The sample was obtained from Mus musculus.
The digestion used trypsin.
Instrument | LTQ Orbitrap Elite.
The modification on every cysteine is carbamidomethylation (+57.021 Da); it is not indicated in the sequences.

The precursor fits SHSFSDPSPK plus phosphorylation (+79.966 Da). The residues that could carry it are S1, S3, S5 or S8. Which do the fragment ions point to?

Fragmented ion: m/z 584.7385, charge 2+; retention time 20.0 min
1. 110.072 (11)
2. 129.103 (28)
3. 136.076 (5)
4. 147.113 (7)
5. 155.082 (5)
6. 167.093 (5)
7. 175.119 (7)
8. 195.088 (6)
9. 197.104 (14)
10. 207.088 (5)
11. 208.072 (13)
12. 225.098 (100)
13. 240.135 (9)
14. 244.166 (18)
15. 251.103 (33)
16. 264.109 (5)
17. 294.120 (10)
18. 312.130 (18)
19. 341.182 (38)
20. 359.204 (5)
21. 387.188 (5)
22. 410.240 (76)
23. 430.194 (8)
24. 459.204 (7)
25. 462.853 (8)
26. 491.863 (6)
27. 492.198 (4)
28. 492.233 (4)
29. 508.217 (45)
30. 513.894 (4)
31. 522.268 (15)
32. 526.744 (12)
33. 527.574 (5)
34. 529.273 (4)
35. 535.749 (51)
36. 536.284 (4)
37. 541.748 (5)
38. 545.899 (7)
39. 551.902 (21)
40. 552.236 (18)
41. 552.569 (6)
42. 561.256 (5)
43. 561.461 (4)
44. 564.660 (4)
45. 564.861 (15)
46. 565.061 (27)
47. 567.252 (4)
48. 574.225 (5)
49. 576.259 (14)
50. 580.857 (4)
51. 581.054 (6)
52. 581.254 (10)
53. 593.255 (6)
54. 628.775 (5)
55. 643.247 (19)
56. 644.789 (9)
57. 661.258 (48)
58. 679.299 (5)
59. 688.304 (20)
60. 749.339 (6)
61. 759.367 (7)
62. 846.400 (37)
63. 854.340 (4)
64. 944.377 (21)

The location is S8: SHSFSDPS(+79.97)PK. Looking at y4 at 508.217 and b6 at 661.258, the match is with S8, not with S5. What is seen for b3 at 312.130, y4 at 508.217 and b6 at 661.258 fits S8 and does not fit S3. The fragment evidence, b2 at 225.098, y4 at 508.217 and b6 at 661.258, agrees with S8 but not with S1.

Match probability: 99%
Peak identities: imm. H = 110.072, y1-H2O = 129.103, y1 = 147.113, a2 = 197.104, b2-H2O = 207.088, b2 = 225.098, y2 = 244.166, b3-H2O = 294.120, b3 = 312.130, y4-H3PO4 = 410.240, y9-H3PO4++ = 492.233, y4 = 508.217, p-H3PO4++ = 535.749, b6-H2O = 643.247, b6 = 661.258, y7-H3PO4 = 759.367, y8-H3PO4 = 846.400, y8 = 944.377